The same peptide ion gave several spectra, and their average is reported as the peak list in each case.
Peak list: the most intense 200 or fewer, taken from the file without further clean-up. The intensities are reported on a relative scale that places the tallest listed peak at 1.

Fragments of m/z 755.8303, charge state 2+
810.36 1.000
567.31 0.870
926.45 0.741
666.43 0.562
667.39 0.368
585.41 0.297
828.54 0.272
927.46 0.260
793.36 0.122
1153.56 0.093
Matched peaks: 926.45 is y8 | 1153.56 is y10 | 585.41 is b5 | 810.36 is y7-NH3 | 828.54 is y8-H3PO4 | 567.31 is b5-H2O | 666.43 is b6-H2O | 927.46 is y8 13C
Peptide matches:
1) ELDNLVQEGNGS(ph)R: 60%

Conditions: Derived from Plasmodium falciparum. Peptide fragmentation: CID. Fragments were measured at unit resolution, so match them within 0.5 m/z.